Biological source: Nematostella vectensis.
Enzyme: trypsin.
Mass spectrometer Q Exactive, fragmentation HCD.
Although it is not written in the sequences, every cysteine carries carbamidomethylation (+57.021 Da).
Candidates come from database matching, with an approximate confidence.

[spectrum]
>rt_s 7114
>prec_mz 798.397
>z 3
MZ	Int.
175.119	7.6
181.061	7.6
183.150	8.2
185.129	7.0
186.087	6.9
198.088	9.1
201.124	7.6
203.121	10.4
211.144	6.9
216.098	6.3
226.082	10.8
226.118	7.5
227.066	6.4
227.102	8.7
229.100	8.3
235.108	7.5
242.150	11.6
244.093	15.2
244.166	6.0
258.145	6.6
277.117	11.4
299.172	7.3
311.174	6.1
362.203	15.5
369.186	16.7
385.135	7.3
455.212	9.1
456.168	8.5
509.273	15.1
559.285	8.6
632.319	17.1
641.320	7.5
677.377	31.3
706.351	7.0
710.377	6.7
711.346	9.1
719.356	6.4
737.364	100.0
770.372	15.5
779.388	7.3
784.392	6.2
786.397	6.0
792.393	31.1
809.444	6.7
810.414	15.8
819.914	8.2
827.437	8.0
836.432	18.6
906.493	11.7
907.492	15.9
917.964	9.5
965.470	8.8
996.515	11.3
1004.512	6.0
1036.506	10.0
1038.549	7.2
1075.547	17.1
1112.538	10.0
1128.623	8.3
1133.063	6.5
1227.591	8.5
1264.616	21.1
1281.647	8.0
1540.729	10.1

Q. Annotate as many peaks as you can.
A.
362.203 → y3
509.273 → y4
737.364 → y6
369.186 → y6^2+
836.432 → y7
965.470 → y8
1112.538 → y9
996.515 → y17^2+
1075.547 → y19^2+
1133.063 → y20^2+
244.093 → b2
827.437 → b8
1281.647 → b12
641.320 → b12^2+
779.388 → b14^2+
258.145 → y2-17
719.356 → y6-18
226.082 → b2-18
227.066 → b2-17
385.135 → b4-17
456.168 → b5-17
711.346 → b7-17
810.414 → b8-17
1036.506 → b10-17
1264.616 → b12-17
632.319 → b12-18^2+
706.351 → b13-17^2+
1540.729 → b14-17
770.372 → b14-18^2+
819.914 → b15-18^2+
216.098 → a2
792.393 → p-18^3+
227.102 → internal PE
229.100 → internal PM
235.108 → internal FS
242.150 → internal AAV
277.117 → internal FE
455.212 → internal PELD

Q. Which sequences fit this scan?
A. QDSAAVRVPELDFEVPMFSQK, 99%

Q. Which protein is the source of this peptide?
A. Zinc finger ZPR1-type domain-containing protein (NEMVEDRAFT_v1g186301, A7S6J5), residues 97 to 117.

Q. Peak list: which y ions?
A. y3, y4, y6, y7, y8, y9, y17, y19 and y20.

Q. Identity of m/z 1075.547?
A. Peak at m/z 1075.547, assigned y19^2+: the last 19 residues (SAAVRVPELDFEVPMFSQK), charge 2+.